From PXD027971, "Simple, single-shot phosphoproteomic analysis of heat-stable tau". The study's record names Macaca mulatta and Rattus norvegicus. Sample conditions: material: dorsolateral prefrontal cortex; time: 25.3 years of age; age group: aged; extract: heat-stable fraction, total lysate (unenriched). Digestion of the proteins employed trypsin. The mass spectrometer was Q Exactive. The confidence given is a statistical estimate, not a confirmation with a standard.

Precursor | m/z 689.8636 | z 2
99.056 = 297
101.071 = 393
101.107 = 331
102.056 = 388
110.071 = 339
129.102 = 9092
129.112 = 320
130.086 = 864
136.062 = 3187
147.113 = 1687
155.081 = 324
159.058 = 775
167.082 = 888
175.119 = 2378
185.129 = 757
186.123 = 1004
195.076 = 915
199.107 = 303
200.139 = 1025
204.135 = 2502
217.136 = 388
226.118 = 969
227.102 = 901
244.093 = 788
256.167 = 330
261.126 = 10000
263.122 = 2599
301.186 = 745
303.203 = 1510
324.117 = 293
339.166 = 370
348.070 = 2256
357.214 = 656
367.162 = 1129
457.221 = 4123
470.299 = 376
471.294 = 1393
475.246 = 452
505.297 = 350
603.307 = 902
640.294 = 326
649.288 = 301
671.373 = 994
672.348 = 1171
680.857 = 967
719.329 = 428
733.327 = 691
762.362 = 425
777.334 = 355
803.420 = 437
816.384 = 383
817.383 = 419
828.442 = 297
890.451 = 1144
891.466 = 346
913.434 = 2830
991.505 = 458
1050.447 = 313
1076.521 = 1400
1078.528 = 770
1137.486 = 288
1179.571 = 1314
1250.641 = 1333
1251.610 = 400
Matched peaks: 147.11 y1 +K, 204.14 y2 +G, 303.20 y3 +V, 475.25 y5 +GD, 603.31 y7 +GA, 803.42 y9 +IS, 890.45 y10 +S, 991.51 y11 +T, 1078.53 y12 +S, 1179.57 y13 +T, 1250.64 y14 +A, 200.14 b2 +KA, 301.19 b3 +T, 1076.52 b12, 129.10 y1-H2O, 130.09 y1-NH3, 186.12 y2-H2O, 671.37 b7-H2O, 672.35 b7-NH3, 101.11 a1, 680.86 p-H2O++, 244.09 AGD internal
Peptide call: KATSTSISGAGDVGK, probability 99%
Modified residues: none
Molecular formula: C56H99N17O23
Backbone bonds with an ion: 11 of 14
Precursor neutral mass: 1377.713 Da